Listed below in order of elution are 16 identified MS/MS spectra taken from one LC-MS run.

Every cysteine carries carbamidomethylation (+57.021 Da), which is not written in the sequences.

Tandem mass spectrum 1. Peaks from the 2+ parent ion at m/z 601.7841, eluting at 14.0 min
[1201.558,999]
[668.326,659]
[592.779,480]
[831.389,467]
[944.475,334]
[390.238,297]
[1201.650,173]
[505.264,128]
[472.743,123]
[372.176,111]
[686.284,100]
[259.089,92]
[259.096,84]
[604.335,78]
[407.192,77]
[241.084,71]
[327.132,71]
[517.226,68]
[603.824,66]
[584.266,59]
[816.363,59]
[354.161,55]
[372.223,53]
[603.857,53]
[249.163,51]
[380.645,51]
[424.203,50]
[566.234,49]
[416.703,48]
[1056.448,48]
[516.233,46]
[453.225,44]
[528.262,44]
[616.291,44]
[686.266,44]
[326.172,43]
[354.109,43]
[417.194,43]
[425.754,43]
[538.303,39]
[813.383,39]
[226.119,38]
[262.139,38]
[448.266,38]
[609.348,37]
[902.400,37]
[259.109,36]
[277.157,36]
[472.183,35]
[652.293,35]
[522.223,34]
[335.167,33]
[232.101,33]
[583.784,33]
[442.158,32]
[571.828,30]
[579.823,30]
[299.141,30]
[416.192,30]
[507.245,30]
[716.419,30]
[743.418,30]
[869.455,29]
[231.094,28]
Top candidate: EELYYDKDK (confidence 0.99)
Modified residues: none; Precursor mass error: +2.8 ppm; Cleavages seen: 7 of 8; Organism: Brucella abortus; Residues the ladder does not order: none
Peaks accounted for:
  668.326 y5
  592.779 prec-H2O 2+
  831.389 y6
  944.475 y7
  390.238 y3
  505.264 y4
  472.743 y7 2+
  372.176 b3
  259.089 b2
  407.192 y6-H2O 2+
  241.084 b2-H2O
  327.132 int YY
  517.226 b4-H2O
  354.161 b3-H2O
  372.223 y3-H2O
  1056.448 b8
  528.262 y8-H2O 2+
  813.383 y6-H2O
  262.139 y2
  277.157 int LY
  522.223 int YDKD
  442.158 int YYD
  299.141 int YY-CO
  416.192 y6 2+
  231.094 a2

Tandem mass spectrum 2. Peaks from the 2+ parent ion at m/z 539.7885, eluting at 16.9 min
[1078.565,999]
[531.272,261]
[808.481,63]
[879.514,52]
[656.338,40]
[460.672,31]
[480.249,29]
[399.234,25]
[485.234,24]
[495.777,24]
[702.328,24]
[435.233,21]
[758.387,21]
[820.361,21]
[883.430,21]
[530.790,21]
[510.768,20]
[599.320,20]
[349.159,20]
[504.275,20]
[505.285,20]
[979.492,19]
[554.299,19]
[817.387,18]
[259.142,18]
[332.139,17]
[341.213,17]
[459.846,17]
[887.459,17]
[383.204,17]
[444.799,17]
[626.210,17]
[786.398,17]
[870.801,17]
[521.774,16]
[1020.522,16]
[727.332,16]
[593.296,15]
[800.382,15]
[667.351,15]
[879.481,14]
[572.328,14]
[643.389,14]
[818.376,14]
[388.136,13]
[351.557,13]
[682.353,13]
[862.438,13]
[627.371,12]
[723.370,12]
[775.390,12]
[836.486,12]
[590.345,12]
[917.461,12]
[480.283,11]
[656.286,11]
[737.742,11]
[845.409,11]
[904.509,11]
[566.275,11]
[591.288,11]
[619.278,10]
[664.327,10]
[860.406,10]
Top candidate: RLEAEGFTR (confidence 0.90)
Modified residues: none; Precursor mass error: +5.3 ppm; Cleavages seen: 3 of 8; Organism: Brucella abortus; Residues the ladder does not order: R1-E3, A4-E5, F7-R9
Peaks accounted for:
  1078.565 prec
  531.272 prec-NH3 2+
  656.338 b6
  480.249 y4
  399.234 b3
  530.790 prec-H2O 2+
  599.320 b5
  259.142 y2-NH3
  591.288 y5-H2O

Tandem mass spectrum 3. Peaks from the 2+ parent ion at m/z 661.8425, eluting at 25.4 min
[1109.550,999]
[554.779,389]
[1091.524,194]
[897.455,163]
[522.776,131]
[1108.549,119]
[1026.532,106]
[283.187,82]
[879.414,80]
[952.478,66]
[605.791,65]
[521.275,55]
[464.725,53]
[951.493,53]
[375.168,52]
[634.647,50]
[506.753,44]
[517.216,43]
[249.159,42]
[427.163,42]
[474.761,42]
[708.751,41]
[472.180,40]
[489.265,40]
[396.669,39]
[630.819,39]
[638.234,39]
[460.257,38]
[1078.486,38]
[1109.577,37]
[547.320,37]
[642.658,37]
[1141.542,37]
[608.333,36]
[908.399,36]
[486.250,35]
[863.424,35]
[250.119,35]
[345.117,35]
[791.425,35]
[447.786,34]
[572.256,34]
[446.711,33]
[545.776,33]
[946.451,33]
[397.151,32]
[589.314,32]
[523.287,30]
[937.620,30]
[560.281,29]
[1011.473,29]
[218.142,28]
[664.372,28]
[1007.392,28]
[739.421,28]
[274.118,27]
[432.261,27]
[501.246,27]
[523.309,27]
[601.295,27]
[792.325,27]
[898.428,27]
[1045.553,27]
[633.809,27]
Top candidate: TIPNYNVM[Oxidation]GVAK (confidence 0.90)
Modified residues: oxidation on M8; Precursor mass error: +0.3 ppm; Cleavages seen: 3 of 11; Organism: Brucella abortus; Residues the ladder does not order: T1-I2, P3-N4, Y5-V7, M8-K12
Peaks accounted for:
  554.779 y10 2+
  1091.524 y10-NH3
  897.455 y8
  522.776 y10-CH4SO 2+
  1108.549 y10
  521.275 y5
  375.168 int PNY

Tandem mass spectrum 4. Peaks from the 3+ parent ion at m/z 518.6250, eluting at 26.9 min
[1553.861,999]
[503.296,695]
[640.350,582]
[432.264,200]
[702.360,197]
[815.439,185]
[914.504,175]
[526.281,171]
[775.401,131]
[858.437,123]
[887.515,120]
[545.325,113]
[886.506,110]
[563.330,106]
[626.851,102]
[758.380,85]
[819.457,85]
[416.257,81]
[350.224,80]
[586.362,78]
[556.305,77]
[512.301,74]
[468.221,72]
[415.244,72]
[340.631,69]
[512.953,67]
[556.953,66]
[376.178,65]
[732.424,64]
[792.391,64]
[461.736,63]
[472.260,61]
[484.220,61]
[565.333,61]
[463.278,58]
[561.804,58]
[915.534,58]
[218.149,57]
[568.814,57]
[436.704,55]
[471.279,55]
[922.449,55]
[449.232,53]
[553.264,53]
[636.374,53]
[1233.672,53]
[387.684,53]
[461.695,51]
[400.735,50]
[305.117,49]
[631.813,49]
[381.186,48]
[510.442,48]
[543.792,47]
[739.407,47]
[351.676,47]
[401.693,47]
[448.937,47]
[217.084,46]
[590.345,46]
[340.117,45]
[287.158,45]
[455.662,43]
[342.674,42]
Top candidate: FRPATELVHAGSLR (confidence 0.99)
Modified residues: none; Precursor mass error: +3.7 ppm; Cleavages seen: 7 of 13; Organism: Brucella abortus; Residues the ladder does not order: F1-A4, G11-R14
Peaks accounted for:
  503.296 y5
  640.350 y6
  432.264 y4
  702.360 b6
  815.439 b7
  914.504 b8
  526.281 b9 2+
  887.515 a8 iso1
  886.506 a8
  512.953 prec-NH3 3+
  472.260 b4
  561.804 b10 2+
  568.814 y11-NH3 2+
  1233.672 y12-NH3
  739.407 y7
  351.676 b6 2+
  287.158 b5 2+
  342.674 b6-H2O 2+

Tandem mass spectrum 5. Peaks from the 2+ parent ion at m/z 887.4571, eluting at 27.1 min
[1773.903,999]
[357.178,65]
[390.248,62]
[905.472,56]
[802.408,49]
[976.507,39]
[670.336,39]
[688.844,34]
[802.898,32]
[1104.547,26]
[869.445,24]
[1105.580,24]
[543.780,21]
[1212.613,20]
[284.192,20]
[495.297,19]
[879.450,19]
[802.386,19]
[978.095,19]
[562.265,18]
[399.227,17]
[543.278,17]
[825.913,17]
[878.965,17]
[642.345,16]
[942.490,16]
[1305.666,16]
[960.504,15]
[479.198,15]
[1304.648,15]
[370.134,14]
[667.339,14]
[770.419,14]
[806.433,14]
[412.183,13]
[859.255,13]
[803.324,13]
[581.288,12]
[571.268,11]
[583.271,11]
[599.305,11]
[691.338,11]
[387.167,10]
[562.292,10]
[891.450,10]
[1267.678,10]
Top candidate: AVLDAAEQATLEGDKSR (confidence 0.98)
Modified residues: none; Precursor mass error: +5.2 ppm; Cleavages seen: 10 of 16; Organism: Brucella abortus; Residues the ladder does not order: A1-V2, A6-E7, T10-L11, G13-D14, K15-R17
Peaks accounted for:
  1773.903 prec
  390.248 y3
  905.472 y8
  802.408 y15 2+
  976.507 y9
  670.336 b7
  1104.547 y10
  869.445 b9
  543.780 y10-H2O 2+
  1212.613 b12
  284.192 b3
  399.227 b4
  642.345 a7
  1304.648 y12
  691.338 y6
  562.292 y5

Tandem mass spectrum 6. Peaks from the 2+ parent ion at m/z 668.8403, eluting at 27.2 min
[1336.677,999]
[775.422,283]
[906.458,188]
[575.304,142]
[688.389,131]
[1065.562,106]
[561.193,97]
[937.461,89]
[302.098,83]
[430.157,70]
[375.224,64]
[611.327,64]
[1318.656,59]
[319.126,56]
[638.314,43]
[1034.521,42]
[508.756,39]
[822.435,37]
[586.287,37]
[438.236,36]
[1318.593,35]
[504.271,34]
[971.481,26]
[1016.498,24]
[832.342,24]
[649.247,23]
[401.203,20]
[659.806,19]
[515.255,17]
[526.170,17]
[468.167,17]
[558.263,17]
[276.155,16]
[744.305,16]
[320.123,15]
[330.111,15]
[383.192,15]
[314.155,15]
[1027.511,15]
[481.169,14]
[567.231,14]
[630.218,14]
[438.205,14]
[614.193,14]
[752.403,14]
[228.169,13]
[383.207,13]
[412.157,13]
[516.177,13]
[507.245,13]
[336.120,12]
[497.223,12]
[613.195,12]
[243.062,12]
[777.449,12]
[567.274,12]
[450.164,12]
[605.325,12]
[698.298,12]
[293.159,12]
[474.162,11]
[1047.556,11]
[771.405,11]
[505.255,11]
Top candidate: DGVKDALAEAGYK (confidence 0.99)
Modified residues: none; Precursor mass error: -0.7 ppm; Cleavages seen: 9 of 12; Organism: Brucella abortus; Residues the ladder does not order: G2-V3, A10-G11, Y12-K13
Peaks accounted for:
  1336.677 prec
  1065.562 y10
  937.461 y9
  611.327 y12 2+
  638.314 y6
  822.435 y8
  586.287 b6
  438.236 y4
  515.255 b5
  383.192 b4-NH3
  1027.511 b11
  752.403 b8-H2O
  567.274 y5
  1047.556 y10-H2O
  505.255 b11-H2O 2+
Another precursor seems to contribute: DADQMSIAEVEK, 2+, precursor 668.31. Ions: y2 276.155, b3 302.098, y3 375.224, b4 430.157, y4 504.271, y5 575.304, y6 688.389, y7 775.422, y8 906.458, y9 1034.521

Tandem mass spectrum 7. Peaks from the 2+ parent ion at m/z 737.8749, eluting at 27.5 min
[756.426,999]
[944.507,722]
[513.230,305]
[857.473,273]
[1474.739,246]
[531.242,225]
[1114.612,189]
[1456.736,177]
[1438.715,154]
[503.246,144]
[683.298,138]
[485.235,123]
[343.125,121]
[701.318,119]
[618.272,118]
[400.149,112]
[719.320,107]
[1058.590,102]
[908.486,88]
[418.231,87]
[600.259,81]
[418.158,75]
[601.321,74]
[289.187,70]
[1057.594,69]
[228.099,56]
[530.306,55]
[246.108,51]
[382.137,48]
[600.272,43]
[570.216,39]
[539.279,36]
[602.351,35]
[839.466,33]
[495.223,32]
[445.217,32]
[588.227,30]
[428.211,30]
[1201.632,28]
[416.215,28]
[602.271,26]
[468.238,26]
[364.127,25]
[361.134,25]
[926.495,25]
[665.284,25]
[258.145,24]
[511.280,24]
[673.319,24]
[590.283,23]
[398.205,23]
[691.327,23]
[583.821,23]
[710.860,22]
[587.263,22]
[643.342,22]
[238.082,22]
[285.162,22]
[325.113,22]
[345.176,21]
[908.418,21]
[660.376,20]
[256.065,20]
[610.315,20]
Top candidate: DGTSGLSTPGALEAAK (confidence 0.99)
Modified residues: none; Precursor mass error: +2.8 ppm; Cleavages seen: 9 of 15; Organism: Brucella abortus; Residues the ladder does not order: D1-T3, P9-G10, A11-L12, A14-K16
Peaks accounted for:
  756.426 y8
  944.507 y10
  513.230 b6-H2O
  857.473 y9
  1474.739 prec
  531.242 b6
  1114.612 y12
  503.246 a6
  343.125 b4-H2O
  701.318 b8-H2O
  618.272 b7
  400.149 b5-H2O
  719.320 b8
  418.231 y4
  600.259 b7-H2O
  418.158 b5
  601.321 y13 2+
  289.187 y3
  1057.594 y11
  246.108 a3
  602.351 y6
  839.466 y9-H2O
  361.134 b4
  926.495 y10-H2O
  258.145 int SGL
  691.327 a8
  643.342 y14-NH3 2+
  345.176 int SGLS

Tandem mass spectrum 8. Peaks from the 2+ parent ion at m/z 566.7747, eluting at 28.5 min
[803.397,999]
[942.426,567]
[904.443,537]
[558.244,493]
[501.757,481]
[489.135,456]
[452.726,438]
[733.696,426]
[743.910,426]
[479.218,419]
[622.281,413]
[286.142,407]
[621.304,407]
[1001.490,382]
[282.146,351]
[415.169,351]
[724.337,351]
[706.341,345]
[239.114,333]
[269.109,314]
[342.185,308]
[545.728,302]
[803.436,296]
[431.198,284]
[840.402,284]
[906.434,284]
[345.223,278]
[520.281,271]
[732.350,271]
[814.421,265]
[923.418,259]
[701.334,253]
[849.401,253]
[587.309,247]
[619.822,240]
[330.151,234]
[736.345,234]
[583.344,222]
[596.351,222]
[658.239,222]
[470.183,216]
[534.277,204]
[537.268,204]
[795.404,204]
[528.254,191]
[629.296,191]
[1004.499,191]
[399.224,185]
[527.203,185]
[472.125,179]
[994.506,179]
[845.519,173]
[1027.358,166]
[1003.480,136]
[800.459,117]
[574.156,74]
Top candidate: MPTPDAMIEK (confidence 0.99)
Modified residues: none; Precursor mass error: +3.9 ppm; Cleavages seen: 5 of 9; Organism: Brucella abortus; Residues the ladder does not order: D5-A6, M7-K10
Peaks accounted for:
  803.397 y7
  904.443 y8
  452.726 y8 2+
  1001.490 y9
  706.341 y6
  520.281 y4
  330.151 b3

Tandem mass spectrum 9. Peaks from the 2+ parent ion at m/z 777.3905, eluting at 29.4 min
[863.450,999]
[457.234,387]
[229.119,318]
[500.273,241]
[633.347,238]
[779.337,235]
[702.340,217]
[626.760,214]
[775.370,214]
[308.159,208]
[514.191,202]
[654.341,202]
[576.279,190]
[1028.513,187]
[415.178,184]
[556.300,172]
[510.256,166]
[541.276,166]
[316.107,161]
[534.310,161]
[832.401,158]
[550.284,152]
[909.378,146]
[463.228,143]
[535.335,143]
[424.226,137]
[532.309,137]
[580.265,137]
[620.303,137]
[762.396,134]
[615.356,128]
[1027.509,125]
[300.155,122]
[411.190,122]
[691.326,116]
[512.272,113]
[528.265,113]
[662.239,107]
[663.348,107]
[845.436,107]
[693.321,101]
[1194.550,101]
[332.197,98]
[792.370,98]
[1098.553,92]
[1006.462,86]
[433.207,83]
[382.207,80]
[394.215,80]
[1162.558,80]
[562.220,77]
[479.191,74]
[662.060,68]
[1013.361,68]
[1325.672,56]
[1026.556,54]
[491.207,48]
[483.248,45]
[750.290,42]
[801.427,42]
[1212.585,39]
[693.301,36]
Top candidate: EVLDAYTETSINAK (confidence 0.99)
Modified residues: none; Precursor mass error: +2.8 ppm; Cleavages seen: 9 of 13; Organism: Brucella abortus; Residues the ladder does not order: E1-V2, S10-I11, N12-K14
Peaks accounted for:
  863.450 y8
  457.234 b4
  229.119 b2
  500.273 a5
  633.347 y6
  654.341 y12-H2O 2+
  510.256 b5-H2O
  532.309 y5
  762.396 y7
  615.356 y6-H2O
  300.155 int LDA
  691.326 b6
  528.265 b5
  845.436 y8-H2O
  1194.550 y11-H2O
  332.197 y3
  792.370 b7
  1325.672 y12
  1212.585 y11

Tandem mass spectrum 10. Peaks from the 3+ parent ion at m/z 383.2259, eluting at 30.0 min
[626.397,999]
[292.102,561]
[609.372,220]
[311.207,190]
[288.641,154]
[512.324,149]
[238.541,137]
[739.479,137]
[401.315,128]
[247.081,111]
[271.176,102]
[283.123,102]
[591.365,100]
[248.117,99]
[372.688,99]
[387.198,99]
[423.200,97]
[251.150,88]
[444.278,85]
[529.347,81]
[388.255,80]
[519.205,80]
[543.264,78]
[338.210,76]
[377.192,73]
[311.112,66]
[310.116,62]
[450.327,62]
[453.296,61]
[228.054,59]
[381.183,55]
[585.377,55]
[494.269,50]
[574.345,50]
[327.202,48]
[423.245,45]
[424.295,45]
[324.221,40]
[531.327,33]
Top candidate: VGDHLPQLIR (confidence 0.90)
Modified residues: none; Precursor mass error: +4.3 ppm; Cleavages seen: 3 of 9; Organism: Brucella abortus; Residues the ladder does not order: V1-H4, Q7-R10
Peaks accounted for:
  626.397 y5
  609.372 y5-NH3
  512.324 y4-NH3
  739.479 y6
  271.176 y2-NH3
  423.200 int GDHL
  529.347 y4
  310.116 int GDH

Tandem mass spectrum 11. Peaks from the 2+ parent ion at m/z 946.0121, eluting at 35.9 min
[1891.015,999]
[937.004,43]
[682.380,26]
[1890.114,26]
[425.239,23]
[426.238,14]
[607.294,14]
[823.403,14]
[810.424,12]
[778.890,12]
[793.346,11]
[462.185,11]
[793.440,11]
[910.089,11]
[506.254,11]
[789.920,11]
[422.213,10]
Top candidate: LPVDKEQLTFITSTGNK (confidence 0.90)
Modified residues: none; Precursor mass error: -0.1 ppm; Cleavages seen: 5 of 16; Organism: Brucella abortus; Residues the ladder does not order: L1-D4, K5-E6, L8-I11, S13-K17
Peaks accounted for:
  1891.015 prec
  937.004 prec-H2O 2+
  682.380 b6
  425.239 b4
  607.294 y6
  810.424 b7
  506.254 y5

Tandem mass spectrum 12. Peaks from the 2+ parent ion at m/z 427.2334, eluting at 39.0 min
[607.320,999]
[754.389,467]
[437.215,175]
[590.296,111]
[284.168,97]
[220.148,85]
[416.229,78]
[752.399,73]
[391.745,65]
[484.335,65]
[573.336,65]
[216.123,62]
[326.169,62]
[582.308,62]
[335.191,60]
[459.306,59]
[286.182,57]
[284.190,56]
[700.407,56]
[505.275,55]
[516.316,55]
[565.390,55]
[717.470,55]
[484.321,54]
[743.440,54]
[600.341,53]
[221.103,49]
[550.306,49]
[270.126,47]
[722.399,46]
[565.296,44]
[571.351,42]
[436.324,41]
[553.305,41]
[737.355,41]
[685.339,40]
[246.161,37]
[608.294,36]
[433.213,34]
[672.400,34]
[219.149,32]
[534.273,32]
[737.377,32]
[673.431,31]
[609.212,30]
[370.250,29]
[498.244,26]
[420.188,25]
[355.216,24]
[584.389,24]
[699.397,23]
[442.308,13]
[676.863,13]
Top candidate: VFGLFDR (confidence 0.99)
Modified residues: none; Precursor mass error: +3.3 ppm; Cleavages seen: 4 of 6; Organism: Brucella abortus; Residues the ladder does not order: F5-R7
Peaks accounted for:
  607.320 y5
  754.389 y6
  437.215 y3
  590.296 y5-NH3
  550.306 y4
  737.355 y6-NH3
  219.149 a2
  420.188 y3-NH3

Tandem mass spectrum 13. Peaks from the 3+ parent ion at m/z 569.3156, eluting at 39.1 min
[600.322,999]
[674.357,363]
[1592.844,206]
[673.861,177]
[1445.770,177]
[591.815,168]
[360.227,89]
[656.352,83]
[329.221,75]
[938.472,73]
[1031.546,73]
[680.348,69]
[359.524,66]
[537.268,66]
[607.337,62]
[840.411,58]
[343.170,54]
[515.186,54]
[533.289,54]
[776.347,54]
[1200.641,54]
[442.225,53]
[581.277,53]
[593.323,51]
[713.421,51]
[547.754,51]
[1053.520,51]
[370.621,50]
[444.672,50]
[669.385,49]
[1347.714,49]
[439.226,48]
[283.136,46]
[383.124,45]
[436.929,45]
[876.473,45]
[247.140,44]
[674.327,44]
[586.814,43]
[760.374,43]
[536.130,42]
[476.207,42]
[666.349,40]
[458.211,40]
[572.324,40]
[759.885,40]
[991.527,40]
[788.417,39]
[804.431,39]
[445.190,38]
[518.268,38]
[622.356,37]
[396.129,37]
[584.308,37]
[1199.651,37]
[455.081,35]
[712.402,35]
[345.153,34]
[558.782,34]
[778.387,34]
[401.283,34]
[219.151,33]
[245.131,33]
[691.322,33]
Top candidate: IFVFPANLSDREAVK (confidence 0.90)
Modified residues: none; Precursor mass error: +3.0 ppm; Cleavages seen: 6 of 14; Organism: Brucella abortus; Residues the ladder does not order: P5-A6, N7-L8, S9-K15
Peaks accounted for:
  600.322 y11 2+
  1592.844 y14
  673.861 y12 2+
  1445.770 y13
  591.815 y11-NH3 2+
  360.227 b3
  1031.546 y9
  788.417 y14-NH3 2+
  804.431 y7
  1199.651 y11
  245.131 int FP

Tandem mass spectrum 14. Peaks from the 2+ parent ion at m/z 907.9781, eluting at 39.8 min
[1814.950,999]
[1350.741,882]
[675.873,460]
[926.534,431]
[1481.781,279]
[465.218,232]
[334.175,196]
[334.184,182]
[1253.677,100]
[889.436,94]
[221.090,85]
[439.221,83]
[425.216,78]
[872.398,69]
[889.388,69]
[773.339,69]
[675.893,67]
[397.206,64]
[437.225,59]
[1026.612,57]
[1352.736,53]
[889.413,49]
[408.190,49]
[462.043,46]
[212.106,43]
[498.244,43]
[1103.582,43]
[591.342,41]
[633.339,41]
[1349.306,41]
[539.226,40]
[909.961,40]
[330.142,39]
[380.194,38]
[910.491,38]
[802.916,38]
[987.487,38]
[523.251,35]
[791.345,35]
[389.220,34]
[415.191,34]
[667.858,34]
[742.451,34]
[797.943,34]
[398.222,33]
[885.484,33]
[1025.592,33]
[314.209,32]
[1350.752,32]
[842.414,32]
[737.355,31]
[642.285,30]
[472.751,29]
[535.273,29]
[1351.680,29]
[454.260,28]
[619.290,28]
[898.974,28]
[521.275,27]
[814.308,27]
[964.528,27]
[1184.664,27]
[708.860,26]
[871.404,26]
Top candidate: YGLMPGGNVPSGPNLITK (confidence 0.90)
Modified residues: none; Precursor mass error: +1.1 ppm; Cleavages seen: 8 of 17; Organism: Brucella abortus; Residues the ladder does not order: Y1-G2, G7-N8, P10-S11, G12-K18
Peaks accounted for:
  1814.950 prec
  1350.741 y14
  675.873 y14 2+
  926.534 y9
  1481.781 y15
  465.218 b4
  334.175 b3
  1253.677 y13
  221.090 b2
  425.216 int PGGNV
  872.398 b9-NH3
  773.339 b8-NH3
  437.225 a4
  889.413 b9
  742.451 y7
  797.943 y16 2+
  1025.592 y10
  619.290 b6
  898.974 prec-H2O 2+
  871.404 b9-H2O

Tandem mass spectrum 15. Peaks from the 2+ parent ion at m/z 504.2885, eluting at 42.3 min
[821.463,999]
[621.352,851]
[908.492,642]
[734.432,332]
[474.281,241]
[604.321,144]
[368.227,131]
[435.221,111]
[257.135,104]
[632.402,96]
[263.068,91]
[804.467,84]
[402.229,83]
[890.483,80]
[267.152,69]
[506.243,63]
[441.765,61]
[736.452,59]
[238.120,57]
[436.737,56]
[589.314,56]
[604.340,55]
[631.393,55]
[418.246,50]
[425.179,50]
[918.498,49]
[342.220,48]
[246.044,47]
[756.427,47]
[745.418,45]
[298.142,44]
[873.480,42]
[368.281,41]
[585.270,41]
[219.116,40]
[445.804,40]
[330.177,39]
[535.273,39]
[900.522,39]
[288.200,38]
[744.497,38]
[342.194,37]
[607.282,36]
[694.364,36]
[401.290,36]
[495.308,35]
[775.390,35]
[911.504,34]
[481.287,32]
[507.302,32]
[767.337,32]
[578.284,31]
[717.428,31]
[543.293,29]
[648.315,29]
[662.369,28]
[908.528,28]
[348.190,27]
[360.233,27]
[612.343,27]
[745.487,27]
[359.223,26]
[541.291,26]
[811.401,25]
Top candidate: VSSIFWLR (confidence 0.99)
Modified residues: none; Precursor mass error: +2.4 ppm; Cleavages seen: 6 of 7; Organism: Brucella abortus; Residues the ladder does not order: L7-R8
Peaks accounted for:
  821.463 y6
  621.352 y4
  908.492 y7
  734.432 y5
  474.281 y3
  604.321 y4-NH3
  435.221 int SSIF
  402.229 y6-H2O 2+
  890.483 y7-H2O
  288.200 y2
  348.190 int SIF

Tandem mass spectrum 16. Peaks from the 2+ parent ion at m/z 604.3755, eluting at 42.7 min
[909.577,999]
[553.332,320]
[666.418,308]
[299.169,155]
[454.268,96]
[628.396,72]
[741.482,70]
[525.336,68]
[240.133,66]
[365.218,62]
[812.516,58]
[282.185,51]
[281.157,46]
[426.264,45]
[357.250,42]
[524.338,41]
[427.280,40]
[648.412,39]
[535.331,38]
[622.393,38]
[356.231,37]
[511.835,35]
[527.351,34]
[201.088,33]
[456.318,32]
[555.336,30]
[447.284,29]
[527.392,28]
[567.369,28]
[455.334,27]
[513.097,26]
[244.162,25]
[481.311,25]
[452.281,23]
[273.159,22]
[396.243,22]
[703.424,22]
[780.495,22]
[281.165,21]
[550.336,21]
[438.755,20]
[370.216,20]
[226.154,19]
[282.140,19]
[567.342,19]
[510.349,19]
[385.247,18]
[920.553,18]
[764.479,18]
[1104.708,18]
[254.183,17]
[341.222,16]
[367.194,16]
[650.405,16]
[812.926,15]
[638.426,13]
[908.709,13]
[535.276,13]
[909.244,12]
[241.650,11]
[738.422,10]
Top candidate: NALPALTAVLPK (confidence 0.99)
Modified residues: none; Precursor mass error: +2.3 ppm; Cleavages seen: 9 of 11; Organism: Brucella abortus; Residues the ladder does not order: N1-A2, P11-K12
Peaks accounted for:
  909.577 y9
  553.332 int PALTAV
  299.169 b3
  628.396 y6
  741.482 y7
  812.516 y8
  281.157 b3-H2O
  357.250 y3
  511.835 y10 2+
  527.351 y5
  456.318 y4
  244.162 y2
  226.154 y2-H2O
  282.140 b3-NH3

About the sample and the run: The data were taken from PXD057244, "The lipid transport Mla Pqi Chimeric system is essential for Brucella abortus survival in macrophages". Organism: Brucella abortus. The sample: material: cell lysate; extract: Strep-tag affinity pull-down of MpcA (MagStrep XT beads). The protease here was trypsin. The measurements were made on timsTOF Pro.